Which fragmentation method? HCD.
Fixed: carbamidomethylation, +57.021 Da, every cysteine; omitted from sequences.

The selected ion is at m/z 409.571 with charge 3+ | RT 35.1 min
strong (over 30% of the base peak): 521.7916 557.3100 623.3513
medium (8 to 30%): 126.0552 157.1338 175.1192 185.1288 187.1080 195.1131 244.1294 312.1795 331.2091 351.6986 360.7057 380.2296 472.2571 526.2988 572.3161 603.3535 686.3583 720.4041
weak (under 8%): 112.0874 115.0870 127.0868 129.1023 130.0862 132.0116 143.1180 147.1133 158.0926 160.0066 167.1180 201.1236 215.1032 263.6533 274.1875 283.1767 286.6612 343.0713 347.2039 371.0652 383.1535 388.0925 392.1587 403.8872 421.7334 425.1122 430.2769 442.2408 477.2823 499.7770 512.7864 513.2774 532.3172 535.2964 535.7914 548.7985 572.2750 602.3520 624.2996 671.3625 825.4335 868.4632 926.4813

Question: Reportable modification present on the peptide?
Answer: No.

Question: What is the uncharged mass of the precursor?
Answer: Result 1225.691 Da; calc: (m/z − 1.00728) × 3.

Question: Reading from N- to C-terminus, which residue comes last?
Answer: R, that is, arginine.

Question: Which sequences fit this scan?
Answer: IAVTRNPQTAR, confident

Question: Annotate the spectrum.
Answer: y1 +R at 175.1192 | y3 +TA at 347.2039 | y5 +PQ at 572.3161 | y5^2 at 286.6612 | y6 +N at 686.3583 | y7^2 +R at 421.7334 | y8^2 +T at 472.2571 | y9^2 +V at 521.7916 | y10^2 +A at 557.3100 | b2 +IA at 185.1288 | y1-NH3 at 158.0926 | y7-NH3 at 825.4335 | y8-NH3 at 926.4813 | y9-H2O^2 at 512.7864 | y9-NH3^2 at 513.2774 | y10-NH3^2 at 548.7985 | b2-H2O at 167.1180 | a2 at 157.1338 | internal VT at 201.1236 | R-NH3 immonium at 112.0874

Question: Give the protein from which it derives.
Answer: Pyruvate kinase PKM (PKM, P14618), residues 451 to 461.

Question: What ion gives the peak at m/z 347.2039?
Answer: What appears at m/z 347.2039 is y3, namely the last 3 residues (TAR), charge 1+.